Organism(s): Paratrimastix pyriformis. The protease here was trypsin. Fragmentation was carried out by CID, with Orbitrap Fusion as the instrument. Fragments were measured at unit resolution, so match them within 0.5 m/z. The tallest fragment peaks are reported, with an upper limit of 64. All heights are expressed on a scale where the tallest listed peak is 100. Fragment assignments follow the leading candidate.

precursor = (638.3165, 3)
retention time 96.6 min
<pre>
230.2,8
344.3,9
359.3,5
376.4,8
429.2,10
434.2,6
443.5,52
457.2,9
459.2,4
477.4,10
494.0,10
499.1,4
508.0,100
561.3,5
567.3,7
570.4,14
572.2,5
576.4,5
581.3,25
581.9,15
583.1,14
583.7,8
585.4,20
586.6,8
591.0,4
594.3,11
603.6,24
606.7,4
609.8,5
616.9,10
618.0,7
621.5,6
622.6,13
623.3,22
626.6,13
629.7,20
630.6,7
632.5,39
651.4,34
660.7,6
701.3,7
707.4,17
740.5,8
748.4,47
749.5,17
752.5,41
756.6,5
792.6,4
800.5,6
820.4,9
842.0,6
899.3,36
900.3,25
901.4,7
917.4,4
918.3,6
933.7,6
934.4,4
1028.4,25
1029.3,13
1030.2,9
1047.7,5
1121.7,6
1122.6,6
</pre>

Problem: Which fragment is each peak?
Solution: {"434.2": "y4", "594.3": "y5 +C[Carbamidomethyl]", "651.4": "y6 +G", "752.5": "y7 +T", "899.3": "y8 +F", "1028.4": "y9 +E", "359.3": "b1 +[TMT6plex]-E", "585.4": "b3 +LL", "748.4": "b4 +Y", "508.0": "b6 2+ +HE", "581.3": "b7 2+ +F", "740.5": "b10 2+ +TGC[Carbamidomethyl]", "567.3": "b3-H2O", "443.5": "b5 2+ or y11 3+", "632.5": "parent-H2O 3+", "586.6": "b3 isotope", "749.5": "b4 isotope", "900.3": "y8 isotope", "1029.3": "y9 isotope"}

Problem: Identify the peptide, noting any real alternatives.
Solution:
- [TMT6plex]-ELLYHEFTGC[Carbamidomethyl]MAGR	near certain

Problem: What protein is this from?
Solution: phosphoenolpyruvate carboxykinase (GTP) (PAPYR_1883, A0ABQ8UUK3), residues 164 to 177.

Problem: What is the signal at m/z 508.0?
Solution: The signal at m/z 508.0 corresponds to b6 2+, namely the first 6 residues (ELLYHE), charge 2+.

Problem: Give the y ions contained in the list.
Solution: y4, y5, y6, y7, y8 and y9.

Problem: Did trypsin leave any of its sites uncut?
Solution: Missed cleavages: none.